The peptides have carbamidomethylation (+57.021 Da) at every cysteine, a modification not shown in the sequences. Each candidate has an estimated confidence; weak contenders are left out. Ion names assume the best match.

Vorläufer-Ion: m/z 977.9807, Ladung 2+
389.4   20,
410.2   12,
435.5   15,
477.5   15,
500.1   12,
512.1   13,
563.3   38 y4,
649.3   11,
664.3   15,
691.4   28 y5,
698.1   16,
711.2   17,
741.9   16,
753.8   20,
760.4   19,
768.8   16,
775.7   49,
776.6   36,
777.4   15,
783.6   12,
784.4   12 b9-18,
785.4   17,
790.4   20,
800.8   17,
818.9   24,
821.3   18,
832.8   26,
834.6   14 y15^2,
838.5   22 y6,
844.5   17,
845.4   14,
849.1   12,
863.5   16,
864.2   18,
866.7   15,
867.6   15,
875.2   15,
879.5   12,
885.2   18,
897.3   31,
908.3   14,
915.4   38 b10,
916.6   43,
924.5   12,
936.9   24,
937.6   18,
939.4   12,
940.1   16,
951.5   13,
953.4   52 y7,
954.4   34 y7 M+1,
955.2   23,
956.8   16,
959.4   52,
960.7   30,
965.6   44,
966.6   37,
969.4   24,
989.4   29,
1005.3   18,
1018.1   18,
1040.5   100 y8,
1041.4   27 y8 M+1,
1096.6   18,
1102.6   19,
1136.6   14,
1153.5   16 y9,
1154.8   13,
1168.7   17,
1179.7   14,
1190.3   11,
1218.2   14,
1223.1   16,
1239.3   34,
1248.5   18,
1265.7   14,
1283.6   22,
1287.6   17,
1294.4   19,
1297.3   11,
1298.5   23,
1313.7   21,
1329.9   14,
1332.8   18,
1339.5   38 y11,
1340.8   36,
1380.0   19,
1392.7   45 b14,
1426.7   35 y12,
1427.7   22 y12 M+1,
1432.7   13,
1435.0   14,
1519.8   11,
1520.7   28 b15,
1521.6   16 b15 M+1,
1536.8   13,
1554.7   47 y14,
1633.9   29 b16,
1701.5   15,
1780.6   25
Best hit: STVIGASGEISDFQQIM[Oxidation]R (99%)
Modified residues: oxidation on M17; Calculated monoisotopic mass: 1953.9466 Da; Mass error: +0.1 ppm; Explained intensity: 29%; Bonds covered: 12 of 17; Protein match: Proteasome subunit beta (KP509_08G036200, A0A8T2UCC0); Species: Ceratopteris richardii; Measured neutral mass: 1953.947 Da

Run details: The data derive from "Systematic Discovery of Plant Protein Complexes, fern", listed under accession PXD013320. This sample is of Ceratopteris richardii origin. Native protein complexes of fern (Ceratopteris richardii) frond extract were separated by size exclusion chromatography to profile co-fractionating proteins. Runs are consecutive fractions of a single separation, with no treatment comparison. The sample: run type: fraction series; material: frond extract; extract: native extract, size exclusion chromatography. Protease: trypsin. The measurements were made on Orbitrap Fusion. Fragment tolerance: 0.5 m/z.